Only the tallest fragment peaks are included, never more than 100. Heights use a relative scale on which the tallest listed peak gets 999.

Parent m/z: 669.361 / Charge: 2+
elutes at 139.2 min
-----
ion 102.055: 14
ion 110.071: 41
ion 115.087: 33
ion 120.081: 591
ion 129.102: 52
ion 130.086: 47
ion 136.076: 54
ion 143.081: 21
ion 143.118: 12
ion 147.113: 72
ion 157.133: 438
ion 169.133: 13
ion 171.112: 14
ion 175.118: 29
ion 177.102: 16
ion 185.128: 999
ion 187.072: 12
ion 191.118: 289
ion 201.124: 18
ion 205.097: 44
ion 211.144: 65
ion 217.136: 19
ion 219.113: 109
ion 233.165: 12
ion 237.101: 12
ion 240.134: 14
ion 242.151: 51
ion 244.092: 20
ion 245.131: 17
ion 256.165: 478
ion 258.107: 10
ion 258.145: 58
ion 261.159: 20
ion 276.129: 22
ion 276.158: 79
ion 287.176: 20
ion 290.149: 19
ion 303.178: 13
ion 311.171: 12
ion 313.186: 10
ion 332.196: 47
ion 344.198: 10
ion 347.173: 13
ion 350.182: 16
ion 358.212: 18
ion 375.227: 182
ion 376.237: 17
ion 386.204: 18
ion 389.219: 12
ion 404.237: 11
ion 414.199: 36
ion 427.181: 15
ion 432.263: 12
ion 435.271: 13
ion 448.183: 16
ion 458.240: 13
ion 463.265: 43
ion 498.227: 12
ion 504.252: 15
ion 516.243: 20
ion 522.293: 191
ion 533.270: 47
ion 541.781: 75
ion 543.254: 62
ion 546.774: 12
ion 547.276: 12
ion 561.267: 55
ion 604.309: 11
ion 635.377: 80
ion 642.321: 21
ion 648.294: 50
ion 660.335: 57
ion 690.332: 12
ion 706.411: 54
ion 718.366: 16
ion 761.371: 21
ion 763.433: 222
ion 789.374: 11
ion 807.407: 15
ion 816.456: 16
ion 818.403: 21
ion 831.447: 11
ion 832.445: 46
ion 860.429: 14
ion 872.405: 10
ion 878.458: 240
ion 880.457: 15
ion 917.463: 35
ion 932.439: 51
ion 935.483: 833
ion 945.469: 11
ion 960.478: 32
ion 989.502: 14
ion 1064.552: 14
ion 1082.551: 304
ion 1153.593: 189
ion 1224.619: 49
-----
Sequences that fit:
  LAAFGN(deam)GALFVEK	firm
Mods: deamidation on N6 | Molecular formula: C63H96N14O18 | Calculated mass: 1336.7027 Da | Intensity explained: 83% | Cleavages seen: 12 of 12 | Source protein: Pyruvate carboxylase, mitochondrial (PC, P11498) | Taxon: Homo sapiens | Measured neutral mass: 1336.707 Da | Stretches of unproven order: none
Fragment annotation: {"y_1": 147.113, "y_2": 276.158, "y_3": 375.227, "y_4": 522.293, "y_5": 635.377, "y_6": 706.411, "y_7": 763.433, "y_8": 878.458, "y_9": 935.483, "y_10": 1082.551, "y_10 2+": 541.781, "y_11": 1153.593, "y_12": 1224.619, "b_2": 185.128, "b_3": 256.165, "y_1-H2O": 129.102, "y_1-NH3": 130.086, "y_2-H2O": 258.145, "y_9-H2O": 917.463, "y_10-H2O": 1064.552, "y_10-NH3 2+": 533.270, "y_12-NH3 2+": 604.309, "a_2": 157.133, "int. AA-CO": 115.087, "int. AA": 143.081, "int. FG-CO": 177.102, "int. AF-CO": 191.118, "int. FG": 205.097, "int. AF": 219.113, "int. LF-CO": 233.165, "int. GAL": 242.151, "int. N(deam)GA": 244.092, "int. LF": 261.159, "int. AAF": 290.149, "int. ALF": 332.196, "int. AAFG": 347.173, "int. GALF": 389.219, "E immonium": 102.055, "F immonium": 120.081}

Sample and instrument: The sample was taken from Homo sapiens. Sample conditions: method: Q Exactive, LC-MS/MS. The spectra were recorded with HCD fragmentation.